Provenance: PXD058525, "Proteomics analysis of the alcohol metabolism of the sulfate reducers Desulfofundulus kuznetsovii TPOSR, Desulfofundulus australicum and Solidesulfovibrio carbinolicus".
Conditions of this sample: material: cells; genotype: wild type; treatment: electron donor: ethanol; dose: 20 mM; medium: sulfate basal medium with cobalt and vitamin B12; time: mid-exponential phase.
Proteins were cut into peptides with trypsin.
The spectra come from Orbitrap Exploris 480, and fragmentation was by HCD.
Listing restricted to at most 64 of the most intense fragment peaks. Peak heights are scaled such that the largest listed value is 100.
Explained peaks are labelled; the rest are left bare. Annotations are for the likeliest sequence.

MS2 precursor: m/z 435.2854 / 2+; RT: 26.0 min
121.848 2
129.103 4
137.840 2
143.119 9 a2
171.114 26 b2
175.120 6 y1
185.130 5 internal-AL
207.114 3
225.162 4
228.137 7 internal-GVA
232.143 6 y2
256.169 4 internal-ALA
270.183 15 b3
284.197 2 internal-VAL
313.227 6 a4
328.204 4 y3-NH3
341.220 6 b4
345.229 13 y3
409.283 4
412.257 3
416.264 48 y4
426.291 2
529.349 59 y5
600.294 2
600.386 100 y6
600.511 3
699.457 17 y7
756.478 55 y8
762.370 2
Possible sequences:
#1 LGVALALGR, near certain, 99%
Mods: none; Elemental formula: C39H72N12O10; Calculated monoisotopic mass: 868.5494 Da; Intensity explained: 92%; Bond coverage: 8 of 8; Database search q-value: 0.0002; Protein: Formate-dependent phosphoribosylglycinamide formyltransferase (purT, A0A4P6HHF1); Position in protein: 365-373; Measured neutral mass: 868.556 Da